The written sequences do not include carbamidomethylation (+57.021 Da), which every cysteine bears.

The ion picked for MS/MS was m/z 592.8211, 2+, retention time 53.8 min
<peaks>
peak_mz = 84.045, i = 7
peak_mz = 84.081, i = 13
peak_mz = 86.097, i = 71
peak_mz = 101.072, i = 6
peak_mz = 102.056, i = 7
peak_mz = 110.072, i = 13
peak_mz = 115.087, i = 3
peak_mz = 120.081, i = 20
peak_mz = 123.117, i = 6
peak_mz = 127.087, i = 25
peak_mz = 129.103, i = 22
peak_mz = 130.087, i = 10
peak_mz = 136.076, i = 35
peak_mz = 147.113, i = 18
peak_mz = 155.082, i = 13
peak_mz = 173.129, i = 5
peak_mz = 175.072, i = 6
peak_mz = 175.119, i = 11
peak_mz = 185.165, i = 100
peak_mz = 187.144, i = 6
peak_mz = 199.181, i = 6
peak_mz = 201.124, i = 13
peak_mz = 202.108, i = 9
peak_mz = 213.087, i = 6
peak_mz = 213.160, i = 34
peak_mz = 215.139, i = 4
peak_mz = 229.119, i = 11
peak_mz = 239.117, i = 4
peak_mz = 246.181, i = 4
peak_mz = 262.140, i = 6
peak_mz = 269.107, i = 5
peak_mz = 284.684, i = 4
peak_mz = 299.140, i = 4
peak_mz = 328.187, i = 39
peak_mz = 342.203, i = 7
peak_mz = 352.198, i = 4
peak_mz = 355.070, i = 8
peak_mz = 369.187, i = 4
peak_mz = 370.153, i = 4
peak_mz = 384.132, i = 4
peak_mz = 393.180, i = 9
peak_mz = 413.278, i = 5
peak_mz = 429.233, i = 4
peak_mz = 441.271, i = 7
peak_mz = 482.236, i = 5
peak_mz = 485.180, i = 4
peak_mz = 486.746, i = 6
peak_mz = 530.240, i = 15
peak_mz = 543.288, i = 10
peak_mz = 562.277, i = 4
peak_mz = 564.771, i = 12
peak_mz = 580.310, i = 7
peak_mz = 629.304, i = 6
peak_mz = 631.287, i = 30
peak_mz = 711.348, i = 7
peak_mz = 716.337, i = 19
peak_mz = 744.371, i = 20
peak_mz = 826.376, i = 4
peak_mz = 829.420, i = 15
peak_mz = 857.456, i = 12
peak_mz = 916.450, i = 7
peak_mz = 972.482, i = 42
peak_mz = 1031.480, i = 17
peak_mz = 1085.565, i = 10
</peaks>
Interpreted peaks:
147.113  y1
262.140  y2
393.180  y3
530.240  y4
631.287  y5
744.371  y6
857.456  y7
429.233  y7(2+)
972.482  y8
486.746  y8(2+)
1085.565  y9
543.288  y9(2+)
213.160  b2
328.187  b3
441.271  b4
129.103  y1-18
130.087  y1-17
185.165  a2
413.278  a4
187.144  internal IT-28
201.124  internal LD-28
215.139  internal IT
229.119  internal LD
269.107  internal HM
342.203  internal LDL
352.198  internal ITH
370.153  internal THM
384.132  internal HMD
485.180  internal THMD
84.081  imm(K-17)
86.097  imm(L/I)
110.072  imm(H)
Candidate: VLDLITHMDK
How sure: 99%
Close rivals: none found
PTMs: none
Formula: C52H89N13O16S
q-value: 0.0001
Taxon: Ectocarpus siliculosus
Residues whose order the peaks leave open: none

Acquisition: The sample is from Ectocarpus siliculosus. Sample details: strain: Ec32; material: histones from isolated nuclei; extract: acid-extracted histones, SDS-PAGE gel band, protease digest. The protease used was trypsin. Which instrument and fragmentation? Q Exactive HF-X and HCD.